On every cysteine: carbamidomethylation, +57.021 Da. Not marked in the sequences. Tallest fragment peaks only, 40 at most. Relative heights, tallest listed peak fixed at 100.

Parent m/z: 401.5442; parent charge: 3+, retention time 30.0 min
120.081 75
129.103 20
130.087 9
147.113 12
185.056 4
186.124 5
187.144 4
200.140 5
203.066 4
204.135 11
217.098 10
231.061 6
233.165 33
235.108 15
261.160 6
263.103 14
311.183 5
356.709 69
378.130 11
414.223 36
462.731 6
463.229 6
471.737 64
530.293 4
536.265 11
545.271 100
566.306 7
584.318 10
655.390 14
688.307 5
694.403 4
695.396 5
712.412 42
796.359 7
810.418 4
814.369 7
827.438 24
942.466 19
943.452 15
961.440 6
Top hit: IFDDGPRPTGK
How sure: 0.99
Lower-ranked matches: none in contention
Modifications: none; Cleavages seen: 7 of 10; Protein: Methionine-R-sulfoxide reductase B3 (MSRB3, Q8IXL7); Location: 145-155; Taxon: Homo sapiens; Neutral mass: 1201.611 Da; Residues whose order the peaks leave open: P6-T9
Peaks accounted for:
545.271 y10(2+)
120.081 imm. F
356.709 y7(2+)
471.737 y9(2+)
712.412 y7
414.223 y8(2+)
233.165 a2
827.438 y8
129.103 y1-H2O
942.466 y9
235.108 internal-FD-CO
263.103 internal-FD
655.390 y6
147.113 y1
204.135 y2
536.265 y10-H2O(2+)
378.130 internal-FDD
130.087 y1-NH3
231.061 internal-DD
261.160 b2
463.229 y9-H2O(2+) 13C
462.731 y9-H2O(2+)
186.124 y2-H2O
311.183 internal-GPR
810.418 y8-NH3
694.403 y7-H2O
203.066 internal-DD-CO

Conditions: Sample source (organism): Homo sapiens. Fragmentation by HCD.